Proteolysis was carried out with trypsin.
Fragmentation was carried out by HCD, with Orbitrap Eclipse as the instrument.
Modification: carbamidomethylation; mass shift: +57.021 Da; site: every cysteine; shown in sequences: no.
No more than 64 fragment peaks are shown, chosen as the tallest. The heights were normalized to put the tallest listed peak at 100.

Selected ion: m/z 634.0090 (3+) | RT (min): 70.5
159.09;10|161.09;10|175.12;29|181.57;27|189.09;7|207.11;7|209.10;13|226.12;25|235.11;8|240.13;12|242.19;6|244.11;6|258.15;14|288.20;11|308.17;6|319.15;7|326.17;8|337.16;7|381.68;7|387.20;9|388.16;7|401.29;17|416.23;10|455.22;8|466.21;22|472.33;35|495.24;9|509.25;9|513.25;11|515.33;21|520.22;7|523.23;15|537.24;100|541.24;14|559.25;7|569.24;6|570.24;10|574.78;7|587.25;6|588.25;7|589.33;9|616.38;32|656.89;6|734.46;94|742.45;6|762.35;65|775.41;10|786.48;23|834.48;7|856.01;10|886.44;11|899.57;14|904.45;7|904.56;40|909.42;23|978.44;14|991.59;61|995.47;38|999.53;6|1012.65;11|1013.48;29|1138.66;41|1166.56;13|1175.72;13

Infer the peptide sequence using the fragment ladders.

The uncharged mass of the precursor at m/z 634.0090 (3+) is 1899.005 Da.

y series, C-terminal end first, starting from the mass of water plus a proton (19.018):
y1 175.12: +156.10 = R
y2 288.20: +113.08 = L/I
y3 401.29: +113.09 = L/I
y4 472.33: +71.04 = A
y6 734.46: +262.13 = maybe V + Y; order not shown
y ion 904.56: +170.10 = maybe A + V, or G + L/I; order not shown
y ion 991.59: +87.03 = S
y ion 1138.66: +147.07 = F
From the last y ion up to MH+: 761.35 = residues not identified by this step

The b-ion series, read from the N-terminus, with a start of 1.007 (one proton):
b2 209.10: +208.09 = maybe A + H; order not shown
b3 337.16: +128.06 = Q
b4 466.21: +129.05 = E
b5 537.24: +71.03 = A
b7 762.35: +225.11 = maybe P + Q; order not shown
b8 909.42: +147.07 = F
b10 1166.56: +257.14 = maybe E + K, or R + T; order not shown

That gives [208.09]QEA[225.11]FS[170.10][262.13]ALLR; these steps do not settle the rest. Any L could be I.

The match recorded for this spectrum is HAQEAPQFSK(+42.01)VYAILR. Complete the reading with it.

- HA: calculated 208.096, observed 208.09
- PQ: calculated 225.111, observed 225.11
- K(+42.01): calculated 170.106, observed 170.10
- VY: calculated 262.132, observed 262.13
Its calculated mass is 1899.000 Da, and the precursor gives 1899.005.

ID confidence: 99%
Ion assignments:
y1: 175.12
internal FS-CO: 207.11
b2: 209.10
internal PQ: 226.12
internal FS: 235.11
internal SK(+42.01)-H2O: 240.13
internal SK(+42.01): 258.15
y2: 288.20
b3-H2O: 319.15
b3: 337.16
b7 2+: 381.68
y3: 401.29
b8 2+: 455.22
b4: 466.21
y4: 472.33
a5: 509.25
b5-NH3: 520.22
b5: 537.24
b10-H2O 2+: 574.78
y6: 734.46
b7: 762.35
y7: 904.56
b8: 909.42
b9-H2O: 978.44
y8: 991.59
y9: 1138.66
b10: 1166.56